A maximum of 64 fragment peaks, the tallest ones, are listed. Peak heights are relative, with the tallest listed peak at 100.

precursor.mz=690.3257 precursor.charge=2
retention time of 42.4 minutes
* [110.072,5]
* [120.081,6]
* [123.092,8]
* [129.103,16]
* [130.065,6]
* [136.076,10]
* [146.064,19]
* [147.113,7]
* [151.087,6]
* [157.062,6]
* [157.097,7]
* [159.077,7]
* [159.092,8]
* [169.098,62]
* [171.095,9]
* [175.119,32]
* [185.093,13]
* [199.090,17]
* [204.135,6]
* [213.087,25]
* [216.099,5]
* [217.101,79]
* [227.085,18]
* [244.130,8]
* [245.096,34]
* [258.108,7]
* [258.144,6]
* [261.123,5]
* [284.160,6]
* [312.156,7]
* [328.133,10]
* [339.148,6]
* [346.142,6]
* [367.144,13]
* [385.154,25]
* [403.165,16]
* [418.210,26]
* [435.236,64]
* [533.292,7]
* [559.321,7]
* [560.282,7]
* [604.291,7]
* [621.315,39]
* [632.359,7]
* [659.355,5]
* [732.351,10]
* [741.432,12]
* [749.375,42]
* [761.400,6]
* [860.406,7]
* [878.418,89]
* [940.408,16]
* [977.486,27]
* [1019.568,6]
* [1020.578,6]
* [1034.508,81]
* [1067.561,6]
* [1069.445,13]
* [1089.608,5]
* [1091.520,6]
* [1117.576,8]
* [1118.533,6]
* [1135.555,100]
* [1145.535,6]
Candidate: [Acetyl]-AMTGVEQWPYR, good, 85% or another sequence or form, speculative, 15%
Modifications: acetylation on the N-terminus
Precursor mass error: +2.1 ppm
Explained intensity: 68%
Bonds covered: 8 of 10
Observed mass: 1378.637 Da
Residues whose order the peaks leave open: A1-M2, P9-Y10
What each peak is: 175.119 [y1] | 435.236 [y3] | 621.315 [y4] | 749.375 [y5] | 878.418 [y6] | 977.486 [y7] | 1034.508 [y8] | 1135.555 [y9] | 245.096 [b2] | 346.142 [b3] | 403.165 [b4] | 418.210 [y3-17] | 604.291 [y4-17] | 732.351 [y5-17] | 860.406 [y6-18] | 1118.533 [y9-17] | 227.085 [b2-18] | 328.133 [b3-18] | 385.154 [b4-18] | 217.101 [a2] | 129.103 [GV-28 internal] | 157.097 [GV internal] | 159.077 [TG internal] | 258.108 [EQ internal] | 258.144 [TGV internal] | 261.123 [PY internal] | 136.076 [immonium Y] | 159.092 [immonium W]

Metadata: organism=Homo sapiens. Conditions of this sample: strain: HEK293T; material: cells; treatment: bait: NME4. Protease used: trypsin. Which instrument and fragmentation? Q Exactive HF and HCD.